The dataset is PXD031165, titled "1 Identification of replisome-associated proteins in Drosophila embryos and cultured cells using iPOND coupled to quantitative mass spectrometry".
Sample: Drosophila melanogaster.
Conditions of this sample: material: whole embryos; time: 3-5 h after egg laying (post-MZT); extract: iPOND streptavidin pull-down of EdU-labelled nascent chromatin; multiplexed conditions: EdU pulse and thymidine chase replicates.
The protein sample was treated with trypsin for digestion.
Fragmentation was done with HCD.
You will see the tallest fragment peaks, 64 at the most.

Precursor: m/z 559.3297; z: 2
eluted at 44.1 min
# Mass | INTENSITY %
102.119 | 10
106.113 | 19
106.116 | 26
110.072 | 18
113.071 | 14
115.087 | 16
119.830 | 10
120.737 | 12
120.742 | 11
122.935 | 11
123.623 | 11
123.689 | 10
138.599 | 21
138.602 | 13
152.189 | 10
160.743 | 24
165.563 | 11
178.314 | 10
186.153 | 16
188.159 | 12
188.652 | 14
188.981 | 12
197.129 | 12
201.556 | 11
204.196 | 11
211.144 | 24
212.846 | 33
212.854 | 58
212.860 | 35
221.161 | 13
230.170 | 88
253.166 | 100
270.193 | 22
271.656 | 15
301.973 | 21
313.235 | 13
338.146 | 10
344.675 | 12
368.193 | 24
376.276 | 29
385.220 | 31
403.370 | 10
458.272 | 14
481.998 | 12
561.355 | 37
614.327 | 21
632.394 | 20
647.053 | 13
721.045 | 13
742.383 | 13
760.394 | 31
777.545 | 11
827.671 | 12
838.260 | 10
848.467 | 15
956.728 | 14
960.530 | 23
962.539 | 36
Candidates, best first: {"IRDTAGQK[TMT6plex]": "almost certain, 99%"}
Mods: a TMT 6/10/11-plex tag on K8
Mass error: -0.5 ppm
Bonds covered: 6 of 7
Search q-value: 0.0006
Organism: Drosophila melanogaster
Explained peaks: b2-17 at 253.166; cleaved tag at 230.170; y3 at 561.355; b3 at 385.220; y1 at 376.276; b3-17 at 368.193; b2 at 270.193; b6 at 614.327; y4 at 632.394; y6 at 848.467; b7 at 742.383